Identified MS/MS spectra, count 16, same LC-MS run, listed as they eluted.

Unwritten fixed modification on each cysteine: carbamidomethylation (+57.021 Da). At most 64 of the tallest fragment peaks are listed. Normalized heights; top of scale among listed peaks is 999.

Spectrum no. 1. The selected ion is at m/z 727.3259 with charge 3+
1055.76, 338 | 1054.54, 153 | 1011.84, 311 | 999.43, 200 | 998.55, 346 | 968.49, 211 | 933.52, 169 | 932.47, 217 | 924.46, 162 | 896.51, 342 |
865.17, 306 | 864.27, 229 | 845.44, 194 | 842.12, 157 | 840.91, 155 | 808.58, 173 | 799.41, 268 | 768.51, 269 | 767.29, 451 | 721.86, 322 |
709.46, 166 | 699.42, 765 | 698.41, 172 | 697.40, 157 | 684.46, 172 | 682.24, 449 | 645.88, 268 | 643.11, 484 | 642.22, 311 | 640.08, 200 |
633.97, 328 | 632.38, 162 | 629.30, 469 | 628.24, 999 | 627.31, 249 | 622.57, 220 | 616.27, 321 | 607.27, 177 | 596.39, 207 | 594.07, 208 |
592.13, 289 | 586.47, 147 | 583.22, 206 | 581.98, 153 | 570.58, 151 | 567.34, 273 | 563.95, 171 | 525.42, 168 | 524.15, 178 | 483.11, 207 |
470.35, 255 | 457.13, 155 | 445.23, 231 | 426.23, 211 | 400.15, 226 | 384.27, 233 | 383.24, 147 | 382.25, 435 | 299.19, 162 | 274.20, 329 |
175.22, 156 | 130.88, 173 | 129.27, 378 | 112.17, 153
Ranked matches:
* SASAHEGGWDKSAENSYEVR (confidence 99%)
Bond coverage: 13 of 19
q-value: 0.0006
Precursor neutral mass: 2178.956 Da
Labelled peaks: 175.22 = y1 | 274.20 = y2 | 767.29 = y6 | 384.27 = y6^2 | 896.51 = y7 | 1054.54 = y9 | 592.13 = y10^2 | 864.27 = y15^2 | 932.47 = y16^2 | 645.88 = y17^3 | 1011.84 = y18^2 | 583.22 = b6 | 697.40 = b8 | 998.55 = b10 | 563.95 = b11^2 | 607.27 = b12^2 | 643.11 = b13^2 | 299.19 = b4-H2O | 633.97 = b13-H2O^2 | 426.23 = a5 | 698.41 = b14-H2O^2 or y19^3 | 999.43 = b10 13C

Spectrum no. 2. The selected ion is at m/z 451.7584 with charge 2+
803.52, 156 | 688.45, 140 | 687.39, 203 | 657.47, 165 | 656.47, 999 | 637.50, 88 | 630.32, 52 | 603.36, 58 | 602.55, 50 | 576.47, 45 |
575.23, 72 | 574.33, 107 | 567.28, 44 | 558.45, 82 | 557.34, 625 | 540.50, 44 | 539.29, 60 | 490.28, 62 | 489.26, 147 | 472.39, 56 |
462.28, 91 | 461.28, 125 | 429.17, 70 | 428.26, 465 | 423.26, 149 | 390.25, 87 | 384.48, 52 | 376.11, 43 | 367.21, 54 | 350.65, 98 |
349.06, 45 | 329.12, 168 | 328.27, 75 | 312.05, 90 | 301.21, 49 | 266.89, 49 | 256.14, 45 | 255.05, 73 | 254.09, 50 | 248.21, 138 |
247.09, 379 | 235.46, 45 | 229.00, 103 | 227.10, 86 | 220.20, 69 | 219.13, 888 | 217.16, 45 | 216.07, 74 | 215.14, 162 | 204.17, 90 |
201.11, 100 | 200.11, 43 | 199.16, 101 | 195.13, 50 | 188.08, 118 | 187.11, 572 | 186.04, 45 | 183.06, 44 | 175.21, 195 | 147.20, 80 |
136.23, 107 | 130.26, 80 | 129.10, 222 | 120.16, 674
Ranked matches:
* VFVEVGPR (confidence 99%)
Bond coverage: 6 of 7
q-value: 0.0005
Precursor neutral mass: 901.502 Da
Labelled peaks: 175.21 = y1 | 329.12 = y3 | 428.26 = y4 | 557.34 = y5 | 656.47 = y6 | 803.52 = y7 | 247.09 = b2 | 574.33 = b5 | 254.09 = y2-H2O | 539.29 = y5-H2O | 229.00 = b2-H2O | 328.27 = b3-H2O | 219.13 = a2 | 603.36 = a6 | 120.16 = immonium F | 429.17 = y4 13C | 558.45 = y5 13C | 657.47 = y6 13C

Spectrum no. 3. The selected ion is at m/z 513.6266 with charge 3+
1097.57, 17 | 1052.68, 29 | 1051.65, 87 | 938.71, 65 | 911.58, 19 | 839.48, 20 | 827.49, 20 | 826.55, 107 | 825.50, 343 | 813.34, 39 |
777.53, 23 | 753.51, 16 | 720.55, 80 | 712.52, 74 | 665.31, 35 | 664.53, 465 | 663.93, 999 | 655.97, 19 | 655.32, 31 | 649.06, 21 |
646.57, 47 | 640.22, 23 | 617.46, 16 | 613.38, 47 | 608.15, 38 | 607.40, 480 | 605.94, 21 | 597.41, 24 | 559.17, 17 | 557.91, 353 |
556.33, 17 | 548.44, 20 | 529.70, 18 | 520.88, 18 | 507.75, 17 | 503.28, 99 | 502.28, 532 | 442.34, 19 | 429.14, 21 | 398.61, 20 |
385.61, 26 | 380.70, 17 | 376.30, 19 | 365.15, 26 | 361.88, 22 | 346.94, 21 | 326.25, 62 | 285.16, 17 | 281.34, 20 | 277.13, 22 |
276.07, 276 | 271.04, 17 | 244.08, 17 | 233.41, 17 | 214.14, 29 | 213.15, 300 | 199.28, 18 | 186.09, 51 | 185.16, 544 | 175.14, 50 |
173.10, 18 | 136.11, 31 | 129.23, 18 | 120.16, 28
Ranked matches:
* VILVGNLGRDPETR (confidence 99%)
Bond coverage: 7 of 13
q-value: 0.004
Precursor neutral mass: 1537.858 Da
Labelled peaks: 175.14 = y1 | 276.07 = y2 | 502.28 = y4 | 557.91 = y10^2 | 607.40 = y11^2 | 663.93 = y12^2 | 720.55 = y13^2 | 213.15 = b2 | 326.25 = b3 | 813.34 = y7-NH3 | 185.16 = a2 | 503.28 = y4 13C

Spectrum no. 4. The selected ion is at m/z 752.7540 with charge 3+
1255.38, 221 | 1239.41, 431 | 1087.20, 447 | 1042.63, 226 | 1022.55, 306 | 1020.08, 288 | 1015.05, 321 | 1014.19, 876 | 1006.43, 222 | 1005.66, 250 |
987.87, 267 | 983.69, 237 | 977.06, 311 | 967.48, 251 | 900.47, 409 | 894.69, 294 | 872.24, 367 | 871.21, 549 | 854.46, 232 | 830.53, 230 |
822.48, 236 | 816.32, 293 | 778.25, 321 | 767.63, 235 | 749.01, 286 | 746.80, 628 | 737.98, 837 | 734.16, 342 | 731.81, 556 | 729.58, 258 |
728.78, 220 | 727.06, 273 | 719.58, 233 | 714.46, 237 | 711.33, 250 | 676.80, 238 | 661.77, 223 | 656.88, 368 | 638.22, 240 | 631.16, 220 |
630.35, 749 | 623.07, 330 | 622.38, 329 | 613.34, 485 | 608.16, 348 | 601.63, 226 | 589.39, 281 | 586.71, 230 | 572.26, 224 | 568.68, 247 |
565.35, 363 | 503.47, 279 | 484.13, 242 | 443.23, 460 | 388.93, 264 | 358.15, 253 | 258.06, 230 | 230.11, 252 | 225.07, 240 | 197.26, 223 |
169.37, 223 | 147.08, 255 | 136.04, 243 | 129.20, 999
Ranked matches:
* TKGEVTLTDNTLKLEGLPAQK (confidence 90%)
Bond coverage: 9 of 20
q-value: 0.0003
Precursor neutral mass: 2255.240 Da
Labelled peaks: 147.08 = y1 | 443.23 = y4 | 613.34 = y6 | 983.69 = y9 | 656.88 = y12^2 | 871.21 = y16^2 | 1014.19 = y19^2 | 230.11 = b2 | 729.58 = b7 | 830.53 = b8 | 822.48 = b15^2 | 129.20 = y1-H2O | 711.33 = b7-H2O | 749.01 = b14-H2O^2 | 258.06 = b5^2 or y2-NH3 | 746.80 = precursor-H2O^3

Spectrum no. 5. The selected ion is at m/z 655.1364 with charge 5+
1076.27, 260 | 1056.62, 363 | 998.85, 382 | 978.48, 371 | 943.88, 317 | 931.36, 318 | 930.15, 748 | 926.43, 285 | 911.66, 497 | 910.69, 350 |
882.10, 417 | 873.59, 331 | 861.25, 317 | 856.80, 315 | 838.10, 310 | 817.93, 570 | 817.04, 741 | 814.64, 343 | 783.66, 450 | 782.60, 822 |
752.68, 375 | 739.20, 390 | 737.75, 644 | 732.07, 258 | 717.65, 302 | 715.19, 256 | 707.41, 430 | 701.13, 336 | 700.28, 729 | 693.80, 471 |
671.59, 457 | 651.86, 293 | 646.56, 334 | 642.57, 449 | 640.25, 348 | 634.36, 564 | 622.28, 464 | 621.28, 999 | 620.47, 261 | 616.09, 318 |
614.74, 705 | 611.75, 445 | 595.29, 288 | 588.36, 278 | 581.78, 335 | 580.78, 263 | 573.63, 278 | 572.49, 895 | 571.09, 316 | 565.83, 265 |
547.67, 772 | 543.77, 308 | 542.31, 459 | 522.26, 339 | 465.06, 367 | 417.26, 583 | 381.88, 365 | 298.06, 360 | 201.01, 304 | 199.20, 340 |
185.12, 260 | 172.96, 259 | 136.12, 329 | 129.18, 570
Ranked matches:
* KSGATVFAYHVDHPEAYGVVTLDESGRPLR (confidence 99%)
Bond coverage: 7 of 29
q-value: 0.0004
Precursor neutral mass: 3270.646 Da
Labelled peaks: 814.64 = y7 | 817.04 = y15^2 | 588.36 = y16^3 | 930.15 = y17^2 | 620.47 = y17^3 | 998.85 = y18^2 | 172.96 = b4^2 | 381.88 = b8^2 | 707.41 = b13^2 | 651.86 = precursor-H2O^5 | 136.12 = immonium Y

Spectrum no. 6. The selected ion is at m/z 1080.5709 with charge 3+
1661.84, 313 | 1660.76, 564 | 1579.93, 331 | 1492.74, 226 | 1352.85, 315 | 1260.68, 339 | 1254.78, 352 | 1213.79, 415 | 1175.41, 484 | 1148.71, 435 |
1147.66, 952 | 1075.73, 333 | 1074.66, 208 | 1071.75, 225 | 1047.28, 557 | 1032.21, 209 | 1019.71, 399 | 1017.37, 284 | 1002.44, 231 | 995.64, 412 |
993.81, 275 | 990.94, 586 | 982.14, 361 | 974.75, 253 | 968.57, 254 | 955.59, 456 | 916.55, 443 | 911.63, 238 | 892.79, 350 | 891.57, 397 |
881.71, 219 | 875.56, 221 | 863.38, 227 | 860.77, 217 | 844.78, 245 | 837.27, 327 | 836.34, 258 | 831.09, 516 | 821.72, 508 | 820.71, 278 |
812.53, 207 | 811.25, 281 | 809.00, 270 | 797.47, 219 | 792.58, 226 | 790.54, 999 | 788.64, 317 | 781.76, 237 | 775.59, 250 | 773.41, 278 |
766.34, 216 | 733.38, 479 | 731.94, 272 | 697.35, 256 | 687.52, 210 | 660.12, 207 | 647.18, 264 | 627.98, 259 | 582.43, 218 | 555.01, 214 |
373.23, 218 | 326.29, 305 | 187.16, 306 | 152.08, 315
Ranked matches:
* AIKRVEAITQGSPLDPATMIGAQASSEQLEK (confidence 90%)
Bond coverage: 12 of 30
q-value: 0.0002
Precursor neutral mass: 3238.691 Da
Labelled peaks: 733.38 = y6 | 891.57 = y8 | 1019.71 = y9 | 1147.66 = y11 | 1260.68 = y12 | 1492.74 = y14 | 1660.76 = y16 | 831.09 = y16^2 | 993.81 = y19^2 | 697.35 = b6 | 881.71 = b8 | 1254.78 = b12 | 627.98 = b12^2 | 1579.93 = b15 | 790.54 = b15^2 | 990.94 = b19^2 | 1047.28 = b20^2 | 1075.73 = b21^2 | 1175.41 = b23^2 | 1032.21 = b30^3 | 1002.44 = y9-NH3 | 773.41 = y15-H2O^2 | 1074.66 = precursor-H2O^3 | 1148.71 = y11 13C | 1661.84 = y16 13C

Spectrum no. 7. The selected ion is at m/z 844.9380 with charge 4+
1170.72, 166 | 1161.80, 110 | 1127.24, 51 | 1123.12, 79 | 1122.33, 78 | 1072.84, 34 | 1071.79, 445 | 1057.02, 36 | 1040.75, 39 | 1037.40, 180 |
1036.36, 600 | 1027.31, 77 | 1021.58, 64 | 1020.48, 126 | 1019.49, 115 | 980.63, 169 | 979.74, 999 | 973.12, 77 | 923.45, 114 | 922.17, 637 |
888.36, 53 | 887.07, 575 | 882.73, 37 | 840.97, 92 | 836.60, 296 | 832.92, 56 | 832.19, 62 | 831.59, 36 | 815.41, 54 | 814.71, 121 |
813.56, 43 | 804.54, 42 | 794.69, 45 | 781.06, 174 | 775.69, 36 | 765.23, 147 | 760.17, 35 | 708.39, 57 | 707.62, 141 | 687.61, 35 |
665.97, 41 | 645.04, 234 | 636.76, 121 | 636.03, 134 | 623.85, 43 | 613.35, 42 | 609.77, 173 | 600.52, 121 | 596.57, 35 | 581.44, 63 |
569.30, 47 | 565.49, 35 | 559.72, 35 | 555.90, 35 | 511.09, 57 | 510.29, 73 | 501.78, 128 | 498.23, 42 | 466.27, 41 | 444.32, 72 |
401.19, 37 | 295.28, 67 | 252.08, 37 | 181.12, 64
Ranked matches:
* QIAMHVAATNPTALDASGVDQAVVERESNILR (confidence 90%)
Bond coverage: 10 of 31
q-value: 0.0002
Precursor neutral mass: 3375.723 Da
Labelled peaks: 401.19 = y3 | 707.62 = y12^2 | 765.23 = y13^2 | 814.71 = y14^2 | 922.17 = y17^2 | 979.74 = y18^2 | 1036.36 = y19^2 | 1071.79 = y20^2 | 1170.72 = y22^2 | 781.06 = y22^3 | 923.45 = b9 | 498.23 = y4-NH3 | 1161.80 = y22-H2O^2 | 1019.49 = b10-H2O | 1020.48 = b10-NH3 | 1021.58 = b10-NH3 13C

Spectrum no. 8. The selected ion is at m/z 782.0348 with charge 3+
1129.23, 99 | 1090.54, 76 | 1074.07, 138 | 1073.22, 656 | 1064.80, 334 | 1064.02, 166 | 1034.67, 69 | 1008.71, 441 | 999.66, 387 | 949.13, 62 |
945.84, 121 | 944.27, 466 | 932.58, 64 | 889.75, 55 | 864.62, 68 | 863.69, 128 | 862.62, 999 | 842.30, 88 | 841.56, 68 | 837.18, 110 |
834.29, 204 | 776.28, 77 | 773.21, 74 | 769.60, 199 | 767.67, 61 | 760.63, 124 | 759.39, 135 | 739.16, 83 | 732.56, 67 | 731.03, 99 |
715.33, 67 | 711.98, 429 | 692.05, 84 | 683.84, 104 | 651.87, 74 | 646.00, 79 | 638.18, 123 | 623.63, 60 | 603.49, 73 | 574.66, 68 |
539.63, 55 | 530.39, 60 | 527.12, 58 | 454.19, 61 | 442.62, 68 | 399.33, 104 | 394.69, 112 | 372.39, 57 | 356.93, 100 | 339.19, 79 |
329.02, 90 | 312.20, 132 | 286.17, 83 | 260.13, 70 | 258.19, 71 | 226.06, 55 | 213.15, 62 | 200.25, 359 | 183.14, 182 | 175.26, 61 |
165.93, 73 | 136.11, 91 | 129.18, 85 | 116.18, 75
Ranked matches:
* AQEEYGEDSFTAMIGAEAIRR (confidence 99%)
Bond coverage: 10 of 20
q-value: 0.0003
Precursor neutral mass: 2343.083 Da
Labelled peaks: 175.26 = y1 | 258.19 = y4^2 | 715.33 = y6 | 711.98 = y13^2 | 769.60 = y14^2 | 834.29 = y15^2 | 862.62 = y16^2 | 944.27 = y17^2 | 1008.71 = y18^2 | 1073.22 = y19^2 | 200.25 = b2 | 329.02 = b3 | 1064.02 = y19-H2O^2 | 183.14 = b2-NH3 | 312.20 = b3-NH3 | 999.66 = y18-H2O^2 or y9-NH3 | 776.28 = precursor-H2O^3 | 136.11 = immonium Y

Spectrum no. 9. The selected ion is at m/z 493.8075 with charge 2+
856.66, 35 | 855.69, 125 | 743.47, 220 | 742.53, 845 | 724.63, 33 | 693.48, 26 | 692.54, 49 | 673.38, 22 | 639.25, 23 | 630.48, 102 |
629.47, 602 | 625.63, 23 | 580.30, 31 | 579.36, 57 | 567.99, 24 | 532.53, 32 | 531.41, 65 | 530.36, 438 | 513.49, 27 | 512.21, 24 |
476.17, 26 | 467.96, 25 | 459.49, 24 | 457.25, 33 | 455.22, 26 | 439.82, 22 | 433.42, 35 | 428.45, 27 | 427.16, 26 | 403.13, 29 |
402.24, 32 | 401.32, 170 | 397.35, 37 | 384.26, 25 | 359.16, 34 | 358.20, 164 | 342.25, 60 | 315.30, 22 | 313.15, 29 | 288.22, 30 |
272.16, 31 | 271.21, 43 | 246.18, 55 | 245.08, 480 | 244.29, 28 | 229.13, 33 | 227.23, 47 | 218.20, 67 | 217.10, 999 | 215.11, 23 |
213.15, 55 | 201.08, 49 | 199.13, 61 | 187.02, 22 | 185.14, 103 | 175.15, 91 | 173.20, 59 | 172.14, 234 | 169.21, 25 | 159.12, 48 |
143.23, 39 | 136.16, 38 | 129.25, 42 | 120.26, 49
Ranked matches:
* MLLVEIIR (confidence 99%)
Bond coverage: 7 of 7
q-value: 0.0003
Precursor neutral mass: 985.600 Da
Labelled peaks: 175.15 = y1 | 288.22 = y2 | 401.32 = y3 | 530.36 = y4 | 629.47 = y5 | 742.53 = y6 | 855.69 = y7 | 245.08 = b2 | 358.20 = b3 | 457.25 = b4 | 271.21 = y2-NH3 | 384.26 = y3-NH3 | 227.23 = b2-H2O | 217.10 = a2 | 359.16 = b3 13C | 402.24 = y3 13C | 531.41 = y4 13C | 630.48 = y5 13C | 743.47 = y6 13C | 856.66 = y7 13C

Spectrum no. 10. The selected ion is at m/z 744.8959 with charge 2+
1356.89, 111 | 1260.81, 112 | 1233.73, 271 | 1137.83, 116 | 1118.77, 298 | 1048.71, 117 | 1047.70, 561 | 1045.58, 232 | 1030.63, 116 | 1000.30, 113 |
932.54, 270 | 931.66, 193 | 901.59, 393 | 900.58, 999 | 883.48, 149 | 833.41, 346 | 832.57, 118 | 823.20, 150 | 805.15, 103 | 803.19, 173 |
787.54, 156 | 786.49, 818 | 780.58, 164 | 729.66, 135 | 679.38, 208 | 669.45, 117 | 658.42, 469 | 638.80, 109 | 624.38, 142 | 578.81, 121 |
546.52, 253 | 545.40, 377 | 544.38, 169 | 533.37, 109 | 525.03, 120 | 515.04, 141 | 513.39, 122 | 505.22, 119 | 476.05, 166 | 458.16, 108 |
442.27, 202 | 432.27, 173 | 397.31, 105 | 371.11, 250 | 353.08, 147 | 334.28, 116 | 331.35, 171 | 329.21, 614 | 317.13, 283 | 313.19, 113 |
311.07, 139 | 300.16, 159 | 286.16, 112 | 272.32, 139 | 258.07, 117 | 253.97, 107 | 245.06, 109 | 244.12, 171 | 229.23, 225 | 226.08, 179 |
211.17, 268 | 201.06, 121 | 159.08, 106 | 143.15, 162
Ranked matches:
* AAIDAFNGAILDAAR (confidence 99%)
Bond coverage: 11 of 14
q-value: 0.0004
Precursor neutral mass: 1487.777 Da
Labelled peaks: 317.13 = y3 | 432.27 = y4 | 545.40 = y5 | 658.42 = y6 | 729.66 = y7 | 786.49 = y8 | 900.58 = y9 | 1047.70 = y10 | 1118.77 = y11 | 1233.73 = y12 | 143.15 = b2 | 371.11 = b4 | 442.27 = b5 | 229.23 = y2-NH3 | 300.16 = y3-NH3 | 883.48 = y9-NH3 | 1030.63 = y10-NH3 | 353.08 = b4-H2O | 787.54 = y8 13C | 901.59 = y9 13C | 1048.71 = y10 13C

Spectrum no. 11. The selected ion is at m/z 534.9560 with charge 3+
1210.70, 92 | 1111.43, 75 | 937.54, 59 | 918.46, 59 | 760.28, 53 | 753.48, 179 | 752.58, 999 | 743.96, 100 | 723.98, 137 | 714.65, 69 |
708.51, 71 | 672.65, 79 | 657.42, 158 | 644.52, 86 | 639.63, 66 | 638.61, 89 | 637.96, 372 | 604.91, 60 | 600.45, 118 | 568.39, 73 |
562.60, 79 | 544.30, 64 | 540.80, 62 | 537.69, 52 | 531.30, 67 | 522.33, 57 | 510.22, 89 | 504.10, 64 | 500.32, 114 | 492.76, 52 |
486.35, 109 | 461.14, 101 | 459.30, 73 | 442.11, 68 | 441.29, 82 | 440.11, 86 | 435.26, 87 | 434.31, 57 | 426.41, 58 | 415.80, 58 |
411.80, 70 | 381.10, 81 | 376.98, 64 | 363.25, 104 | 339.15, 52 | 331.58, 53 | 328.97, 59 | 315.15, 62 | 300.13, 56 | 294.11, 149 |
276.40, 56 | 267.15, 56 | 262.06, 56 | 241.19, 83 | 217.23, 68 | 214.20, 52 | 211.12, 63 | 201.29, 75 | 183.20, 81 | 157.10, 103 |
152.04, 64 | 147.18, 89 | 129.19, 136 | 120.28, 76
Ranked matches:
* VGGDPLKLDWEVFK (confidence 99%)
Bond coverage: 10 of 13
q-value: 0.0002
Precursor neutral mass: 1601.846 Da
Labelled peaks: 147.18 = y1 | 294.11 = y2 | 522.33 = y4 | 708.51 = y5 | 637.96 = y10^2 | 723.98 = y12^2 | 752.58 = y13^2 | 157.10 = b2 | 214.20 = b3 | 426.41 = b5 | 1210.70 = b11 | 918.46 = y7-H2O | 129.19 = a2 or y1-H2O | 120.28 = immonium F

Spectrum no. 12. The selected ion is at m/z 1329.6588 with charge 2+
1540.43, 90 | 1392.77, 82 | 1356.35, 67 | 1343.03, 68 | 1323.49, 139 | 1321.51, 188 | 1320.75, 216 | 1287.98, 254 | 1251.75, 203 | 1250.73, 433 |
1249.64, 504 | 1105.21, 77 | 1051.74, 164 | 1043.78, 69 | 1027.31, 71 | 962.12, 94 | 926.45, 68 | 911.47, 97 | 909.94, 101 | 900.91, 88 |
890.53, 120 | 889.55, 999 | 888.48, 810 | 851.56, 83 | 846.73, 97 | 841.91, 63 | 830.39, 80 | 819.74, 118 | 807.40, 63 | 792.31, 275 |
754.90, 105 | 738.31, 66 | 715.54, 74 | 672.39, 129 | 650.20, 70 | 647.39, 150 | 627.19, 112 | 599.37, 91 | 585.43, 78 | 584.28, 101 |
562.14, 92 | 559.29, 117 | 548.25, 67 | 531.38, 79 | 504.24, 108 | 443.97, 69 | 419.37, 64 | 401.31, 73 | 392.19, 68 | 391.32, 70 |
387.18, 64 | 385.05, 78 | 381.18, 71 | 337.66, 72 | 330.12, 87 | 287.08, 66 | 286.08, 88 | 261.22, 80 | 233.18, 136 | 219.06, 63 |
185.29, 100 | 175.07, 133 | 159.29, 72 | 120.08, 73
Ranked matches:
* LFSALDGFVSTEAAPTYPPYNIER (confidence 90%)
Bond coverage: 9 of 23
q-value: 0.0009
Precursor neutral mass: 2657.303 Da
Labelled peaks: 175.07 = y1 | 531.38 = y4 | 888.48 = y7 | 1051.74 = y8 | 1249.64 = y10 | 261.22 = b2 | 419.37 = b4 | 647.39 = b6 | 851.56 = b8 | 330.12 = b3-H2O | 401.31 = b4-H2O | 233.18 = a2 | 391.32 = a4 | 120.08 = immonium F | 1250.73 = y10 13C

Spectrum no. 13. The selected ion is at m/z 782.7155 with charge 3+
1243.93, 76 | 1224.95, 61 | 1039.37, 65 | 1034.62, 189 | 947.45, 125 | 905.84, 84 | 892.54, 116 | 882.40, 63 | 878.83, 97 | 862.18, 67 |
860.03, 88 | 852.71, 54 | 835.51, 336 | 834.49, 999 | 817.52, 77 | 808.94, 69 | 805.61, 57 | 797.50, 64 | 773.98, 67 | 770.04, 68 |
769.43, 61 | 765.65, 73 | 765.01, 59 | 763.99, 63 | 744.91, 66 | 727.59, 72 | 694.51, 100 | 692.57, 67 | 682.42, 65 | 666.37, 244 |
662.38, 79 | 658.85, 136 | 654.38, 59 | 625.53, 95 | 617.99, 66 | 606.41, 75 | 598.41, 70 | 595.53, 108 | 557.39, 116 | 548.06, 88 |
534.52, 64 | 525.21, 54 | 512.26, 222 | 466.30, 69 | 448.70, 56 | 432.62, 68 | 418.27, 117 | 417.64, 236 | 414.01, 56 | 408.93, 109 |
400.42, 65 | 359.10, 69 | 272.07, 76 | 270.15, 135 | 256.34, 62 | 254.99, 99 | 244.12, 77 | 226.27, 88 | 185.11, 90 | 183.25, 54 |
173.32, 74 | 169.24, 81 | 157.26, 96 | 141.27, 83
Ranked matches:
* LAACFMESMASLSIPATGYGIR (confidence 99%)
Bond coverage: 10 of 21
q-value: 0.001
Precursor neutral mass: 2345.125 Da
Labelled peaks: 173.32 = y3^2 | 254.99 = y4^2 | 666.37 = y6 | 834.49 = y8 | 947.45 = y9 | 1034.62 = y10 | 617.99 = y12^2 | 892.54 = y17^2 | 185.11 = b2 | 256.34 = b3 | 270.15 = y2-H2O | 817.52 = y8-NH3 | 835.51 = y8 13C

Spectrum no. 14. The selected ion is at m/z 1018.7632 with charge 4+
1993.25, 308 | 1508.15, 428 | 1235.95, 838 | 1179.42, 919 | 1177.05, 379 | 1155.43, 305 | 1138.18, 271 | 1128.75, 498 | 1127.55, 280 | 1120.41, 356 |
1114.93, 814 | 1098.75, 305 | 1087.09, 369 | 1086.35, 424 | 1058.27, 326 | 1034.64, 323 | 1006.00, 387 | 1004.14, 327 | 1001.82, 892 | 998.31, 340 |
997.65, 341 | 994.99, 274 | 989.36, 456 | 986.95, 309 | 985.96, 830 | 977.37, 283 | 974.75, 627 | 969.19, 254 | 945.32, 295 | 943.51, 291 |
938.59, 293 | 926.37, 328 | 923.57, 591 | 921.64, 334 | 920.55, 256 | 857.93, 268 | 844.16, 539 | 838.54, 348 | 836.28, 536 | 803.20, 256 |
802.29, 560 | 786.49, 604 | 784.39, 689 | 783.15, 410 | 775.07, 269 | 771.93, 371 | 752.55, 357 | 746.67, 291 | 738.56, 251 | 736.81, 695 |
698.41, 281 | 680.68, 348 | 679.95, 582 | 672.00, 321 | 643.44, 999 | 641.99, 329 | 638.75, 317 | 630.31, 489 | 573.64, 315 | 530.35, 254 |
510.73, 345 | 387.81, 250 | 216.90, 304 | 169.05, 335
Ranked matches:
* AHLAMNGDLPVGVTILIEGAEENGSQGLPEWVEANRER (confidence 90%)
Bond coverage: 10 of 37
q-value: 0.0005
Precursor neutral mass: 4071.024 Da
Labelled peaks: 387.81 = y6^2 | 530.35 = y8^2 | 643.44 = y10^2 | 921.64 = y16^2 | 1086.35 = y19^2 | 1114.93 = y20^2 | 1179.42 = y21^2 | 786.49 = y21^3 | 1235.95 = y22^2 | 923.57 = b9 | 510.73 = b10^2 | 802.29 = b16^2

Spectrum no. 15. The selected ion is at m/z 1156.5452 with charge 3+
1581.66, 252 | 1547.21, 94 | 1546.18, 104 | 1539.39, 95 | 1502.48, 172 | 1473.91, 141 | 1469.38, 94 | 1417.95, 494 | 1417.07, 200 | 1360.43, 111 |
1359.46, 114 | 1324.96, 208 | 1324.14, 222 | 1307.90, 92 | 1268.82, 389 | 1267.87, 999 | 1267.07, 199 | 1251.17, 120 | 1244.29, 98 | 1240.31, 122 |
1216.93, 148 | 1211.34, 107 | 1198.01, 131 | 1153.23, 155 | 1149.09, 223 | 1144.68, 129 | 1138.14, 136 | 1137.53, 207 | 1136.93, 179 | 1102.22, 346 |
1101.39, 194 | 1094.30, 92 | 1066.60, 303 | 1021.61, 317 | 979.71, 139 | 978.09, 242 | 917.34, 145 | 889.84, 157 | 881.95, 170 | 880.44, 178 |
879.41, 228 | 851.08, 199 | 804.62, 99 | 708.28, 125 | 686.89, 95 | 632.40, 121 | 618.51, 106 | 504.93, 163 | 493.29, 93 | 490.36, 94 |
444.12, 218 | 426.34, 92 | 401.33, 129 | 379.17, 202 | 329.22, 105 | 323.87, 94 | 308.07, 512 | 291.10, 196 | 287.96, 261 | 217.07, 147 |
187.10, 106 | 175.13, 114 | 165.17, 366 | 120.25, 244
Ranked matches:
* FCASGLDAINFAAAQVMAGQHDLTVGGGVESMSR (confidence 90%)
Bond coverage: 11 of 33
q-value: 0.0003
Precursor neutral mass: 3466.614 Da
Labelled peaks: 175.13 = y1 | 708.28 = y6 | 879.41 = y9 | 851.08 = y17^2 | 1101.39 = y22^2 | 1136.93 = y23^2 | 1267.07 = y25^2 | 1359.46 = y27^2 | 1417.07 = y28^2 | 308.07 = b2 | 379.17 = b3 | 917.34 = b9-H2O

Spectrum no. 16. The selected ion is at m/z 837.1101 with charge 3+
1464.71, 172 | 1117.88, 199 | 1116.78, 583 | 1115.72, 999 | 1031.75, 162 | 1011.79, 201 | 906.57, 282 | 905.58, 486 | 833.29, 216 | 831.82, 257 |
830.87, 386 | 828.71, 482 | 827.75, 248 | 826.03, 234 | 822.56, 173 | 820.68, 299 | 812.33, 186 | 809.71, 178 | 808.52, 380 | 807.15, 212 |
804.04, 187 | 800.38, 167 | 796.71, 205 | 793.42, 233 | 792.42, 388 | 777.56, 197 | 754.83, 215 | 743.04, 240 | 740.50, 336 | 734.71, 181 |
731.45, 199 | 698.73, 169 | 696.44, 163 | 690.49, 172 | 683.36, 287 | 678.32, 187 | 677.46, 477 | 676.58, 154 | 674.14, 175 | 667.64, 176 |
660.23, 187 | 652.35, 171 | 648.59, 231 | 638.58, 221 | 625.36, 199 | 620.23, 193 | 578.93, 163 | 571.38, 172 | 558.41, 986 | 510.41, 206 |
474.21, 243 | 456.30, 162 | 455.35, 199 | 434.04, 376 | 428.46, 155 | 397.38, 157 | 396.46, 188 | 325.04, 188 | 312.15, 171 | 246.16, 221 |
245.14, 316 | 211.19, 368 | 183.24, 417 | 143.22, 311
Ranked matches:
* AAQPDVILLDMNLPILDGWSTAR (confidence 90%)
Bond coverage: 6 of 22
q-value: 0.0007
Precursor neutral mass: 2508.308 Da
Labelled peaks: 677.46 = y6 | 792.42 = y7 | 905.58 = y8 | 1115.72 = y10 | 558.41 = y10^2 | 143.22 = b2 | 808.52 = b8 | 455.35 = a5 | 678.32 = y6 13C | 793.42 = y7 13C | 809.71 = b8 13C | 906.57 = y8 13C | 1116.78 = y10 13C

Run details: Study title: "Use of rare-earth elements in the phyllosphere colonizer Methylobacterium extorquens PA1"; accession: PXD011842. Derived from Methylorubrum extorquens PA1. Experimental condition: strain: PA1; material: bacterial cells. Peptides were generated by digestion with trypsin. Precursors were fragmented using HCD; instrument: Orbitrap Fusion. Expect fragment mass errors of up to 0.5 m/z.